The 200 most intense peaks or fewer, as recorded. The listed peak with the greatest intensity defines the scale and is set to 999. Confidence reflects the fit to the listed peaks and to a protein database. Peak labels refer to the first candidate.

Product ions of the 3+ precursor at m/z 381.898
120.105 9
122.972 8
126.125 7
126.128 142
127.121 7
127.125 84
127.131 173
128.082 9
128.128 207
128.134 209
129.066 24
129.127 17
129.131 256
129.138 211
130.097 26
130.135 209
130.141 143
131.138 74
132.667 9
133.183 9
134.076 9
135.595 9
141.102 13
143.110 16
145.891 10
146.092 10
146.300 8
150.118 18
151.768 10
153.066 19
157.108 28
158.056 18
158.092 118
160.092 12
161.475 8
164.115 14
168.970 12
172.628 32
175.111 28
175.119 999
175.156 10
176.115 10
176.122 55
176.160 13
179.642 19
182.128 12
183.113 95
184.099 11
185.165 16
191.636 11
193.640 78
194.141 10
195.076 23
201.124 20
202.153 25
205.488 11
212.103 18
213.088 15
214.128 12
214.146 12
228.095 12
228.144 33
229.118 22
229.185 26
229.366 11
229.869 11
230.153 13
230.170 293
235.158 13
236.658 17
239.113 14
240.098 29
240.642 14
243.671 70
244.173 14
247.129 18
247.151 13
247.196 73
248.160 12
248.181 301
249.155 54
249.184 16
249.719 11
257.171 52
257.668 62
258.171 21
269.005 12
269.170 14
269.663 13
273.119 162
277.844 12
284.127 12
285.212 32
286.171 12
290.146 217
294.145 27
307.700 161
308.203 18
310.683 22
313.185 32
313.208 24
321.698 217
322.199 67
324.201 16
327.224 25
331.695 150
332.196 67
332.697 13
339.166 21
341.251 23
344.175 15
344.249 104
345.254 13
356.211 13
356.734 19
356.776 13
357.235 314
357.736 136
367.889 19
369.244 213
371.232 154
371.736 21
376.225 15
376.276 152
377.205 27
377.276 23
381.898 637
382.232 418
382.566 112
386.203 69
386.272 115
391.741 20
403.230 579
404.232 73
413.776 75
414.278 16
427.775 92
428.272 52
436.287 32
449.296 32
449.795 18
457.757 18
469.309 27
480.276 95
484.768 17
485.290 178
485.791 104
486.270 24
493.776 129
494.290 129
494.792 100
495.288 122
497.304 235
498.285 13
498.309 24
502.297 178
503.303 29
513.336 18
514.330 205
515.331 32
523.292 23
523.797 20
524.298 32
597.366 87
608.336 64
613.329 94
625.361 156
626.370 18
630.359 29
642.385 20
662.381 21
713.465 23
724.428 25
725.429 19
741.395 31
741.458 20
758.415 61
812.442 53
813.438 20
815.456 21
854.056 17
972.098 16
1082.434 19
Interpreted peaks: y(1) = 175.119, y(2) = 290.146, y(3) = 403.230, y(4) = 502.297, y(5) = 630.359, y(6) = 758.415, b(1) = 386.272, b(1)++ = 193.640, b(2) = 514.330, b(2)++ = 257.668, b(3) = 642.385, b(3)++ = 321.698, b(4) = 741.458, b(4)++ = 371.232, b(5)++ = 427.775, b(6)++ = 485.290, y(1)-H2O = 157.108, y(1)-NH3 = 158.092, y(2)-NH3 = 273.119, y(3)-NH3 = 386.203, y(5)-NH3 = 613.329, y(6)-NH3 = 741.395, b(2)-NH3 = 497.304, b(2)-NH3++ = 249.155, b(3)-NH3 = 625.361, b(3)-NH3++ = 313.185, b(4)-NH3 = 724.428, a(4) = 713.465, parent-NH3+++ = 376.225, parent+++ = 381.898, int LD-CO = 201.124, int LD = 229.118, cleaved tag = 230.170, reporter ion = 126.125, reporter ion = 126.128, reporter ion = 127.121, reporter ion = 127.125, reporter ion = 127.131, reporter ion = 128.128, reporter ion = 128.134, reporter ion = 129.127, reporter ion = 129.131, reporter ion = 129.138, reporter ion = 130.135, reporter ion = 130.141, reporter ion = 131.138, y(1) M+1 = 176.122, b(1)++ M+1 = 194.141, b(2)++ M+1 = 258.171, b(3)++ M+1 = 322.199, b(4)++ M+1 = 371.736, parent+++ M+1 = 382.232, parent+++ M+2 = 382.566, y(3) M+1 = 404.232, b(6)++ M+1 = 485.791, b(2)-NH3 M+1 = 498.309, y(4) M+1 = 503.303, b(2) M+1 = 515.331, b(3)-NH3 M+1 = 626.370, b(4)-NH3 M+1 = 725.429
What it could be: {"(tmt)-RQQVLDR": 0.99}
Modifications: a TMT 6/10/11-plex tag on the N-terminus
Formula: C45[13C]4H87N16[15N]O14
Calculated monoisotopic mass: 1142.6723 Da
Explained intensity: 64%
From protein: Spectrin alpha chain, non-erythrocytic 1 (SPTAN1, Q13813)
Species: Homo sapiens

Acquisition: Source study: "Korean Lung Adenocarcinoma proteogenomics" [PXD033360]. Sample origin: Homo sapiens. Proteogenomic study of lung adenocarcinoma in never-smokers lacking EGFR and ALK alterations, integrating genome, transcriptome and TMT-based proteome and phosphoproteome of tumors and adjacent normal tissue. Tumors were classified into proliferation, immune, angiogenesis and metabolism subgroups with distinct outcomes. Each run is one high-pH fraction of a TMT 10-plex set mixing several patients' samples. Sample conditions: material: lung tissue; clinical group: never-smoker lung adenocarcinoma without EGFR or ALK alteration; extract: tryptic peptides, high-pH reversed-phase fraction, global proteome; fraction: 23. The digesting enzyme was trypsin. Acquisition details: instrument Q Exactive, fragmentation HCD.